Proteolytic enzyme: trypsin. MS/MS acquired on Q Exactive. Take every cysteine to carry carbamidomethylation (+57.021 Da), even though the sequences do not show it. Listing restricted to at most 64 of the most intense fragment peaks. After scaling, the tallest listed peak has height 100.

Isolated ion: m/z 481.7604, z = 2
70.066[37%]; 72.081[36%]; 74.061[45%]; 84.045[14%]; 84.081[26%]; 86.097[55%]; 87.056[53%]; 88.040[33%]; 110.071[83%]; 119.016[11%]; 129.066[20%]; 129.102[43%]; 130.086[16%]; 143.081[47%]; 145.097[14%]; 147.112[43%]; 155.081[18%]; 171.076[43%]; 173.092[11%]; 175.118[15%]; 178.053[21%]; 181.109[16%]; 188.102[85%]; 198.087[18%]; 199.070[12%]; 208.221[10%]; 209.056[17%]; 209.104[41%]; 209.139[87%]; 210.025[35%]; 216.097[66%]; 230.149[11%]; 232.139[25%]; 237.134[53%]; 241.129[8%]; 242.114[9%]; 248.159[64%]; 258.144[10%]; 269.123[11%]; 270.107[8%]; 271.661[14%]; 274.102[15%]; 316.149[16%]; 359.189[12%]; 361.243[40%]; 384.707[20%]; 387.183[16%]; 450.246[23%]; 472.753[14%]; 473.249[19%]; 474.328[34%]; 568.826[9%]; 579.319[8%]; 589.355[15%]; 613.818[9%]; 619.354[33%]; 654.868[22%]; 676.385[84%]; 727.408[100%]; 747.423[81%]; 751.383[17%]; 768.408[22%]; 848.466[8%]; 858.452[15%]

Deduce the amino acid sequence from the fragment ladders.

The uncharged mass of the precursor at m/z 481.7604 (2+) is 961.506 Da.

The y ladder begins at 19.018 (water plus a proton) and is read from the C-terminus:
y1 147.112: +128.094 = K
y2 248.159: +101.047 = T
y3 361.243: +113.084 = L/I
y4 474.328: +113.085 = L/I
y5 589.355: +115.027 = D
y6 676.385: +87.030 = S
y7 747.423: +71.038 = A
y8 848.466: +101.043 = T
From the final y ion to the full peptide (MH+): 114.05 = N

Sequence matched: NTASDILTK (theoretical mass 961.508 Da). The ladders do not distinguish L from I.

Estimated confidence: 99%
Peaks accounted for:
m/z 74.061: T immonium
m/z 84.081: K-NH3 immonium
m/z 86.097: L/I immonium
m/z 87.056: a1+
m/z 88.040: D immonium
m/z 129.102: y1-H2O+
m/z 130.086: y1-NH3+
m/z 147.112: y1+
m/z 188.102: a2+
m/z 198.087: b2-H2O+
m/z 199.070: b2-NH3+
m/z 216.097: b2+
m/z 230.149: y2-H2O+
m/z 248.159: y2+
m/z 269.123: b3-H2O+
m/z 270.107: b3-NH3+
m/z 274.102: internal ASD
m/z 316.149: internal SDI
m/z 361.243: y3+
m/z 472.753: prec-H2O++
m/z 473.249: prec-NH3++
m/z 474.328: y4+
m/z 589.355: y5+
m/z 676.385: y6+
m/z 747.423: y7+
m/z 848.466: y8+